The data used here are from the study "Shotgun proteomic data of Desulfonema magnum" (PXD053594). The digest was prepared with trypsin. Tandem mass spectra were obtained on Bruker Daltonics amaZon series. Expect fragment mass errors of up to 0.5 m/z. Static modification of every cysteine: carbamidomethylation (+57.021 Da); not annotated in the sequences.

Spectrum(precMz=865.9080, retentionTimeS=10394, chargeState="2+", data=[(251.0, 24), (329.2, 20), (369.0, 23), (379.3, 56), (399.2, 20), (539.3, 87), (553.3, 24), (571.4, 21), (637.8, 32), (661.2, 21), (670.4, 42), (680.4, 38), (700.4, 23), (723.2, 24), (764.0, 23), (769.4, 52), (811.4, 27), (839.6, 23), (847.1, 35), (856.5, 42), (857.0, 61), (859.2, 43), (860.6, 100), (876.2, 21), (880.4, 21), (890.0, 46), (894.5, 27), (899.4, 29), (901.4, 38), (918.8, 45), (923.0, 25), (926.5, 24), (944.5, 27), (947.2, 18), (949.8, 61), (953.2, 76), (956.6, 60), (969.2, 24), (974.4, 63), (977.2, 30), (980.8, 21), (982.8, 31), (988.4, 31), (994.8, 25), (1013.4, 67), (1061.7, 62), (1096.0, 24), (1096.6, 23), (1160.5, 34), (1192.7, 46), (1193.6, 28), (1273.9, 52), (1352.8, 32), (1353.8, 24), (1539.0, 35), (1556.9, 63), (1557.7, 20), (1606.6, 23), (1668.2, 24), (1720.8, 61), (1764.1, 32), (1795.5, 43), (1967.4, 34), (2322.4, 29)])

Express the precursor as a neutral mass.
From (m/z − 1.00728) × 2 we get 1729.801 Da.

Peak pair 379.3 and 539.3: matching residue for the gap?
For a gap of 160.0, the match is cysteine (C) with carbamidomethylation, with residue mass 160.0.

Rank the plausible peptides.
SGSLLIFDEVMCGFR
Est. probability: 0.99

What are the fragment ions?
y3 +GFR 379.3 | y4 +C 539.3 | y5 +M 670.4 | y6 +V 769.4 | y8 +DE 1013.4 | y9 +F 1160.5 | b6 571.4 | b10 1061.7 | b11 +M 1192.7 | b12 +C 1352.8 | b14 +GF 1556.9 | y7-H2O 880.4 | b6-H2O 553.3 | b7-H2O 700.4 | b9-H2O 944.5 | precursor-H2O++ 857.0 | b11 isotope 1193.6 | b12 isotope 1353.8 | b14 isotope 1557.7

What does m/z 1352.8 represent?
m/z 1352.8 is due to b12, that is, the first 12 residues (SGSLLIFDEVMC), charge 1+.

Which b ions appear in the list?
b6, b10, b11, b12 and b14.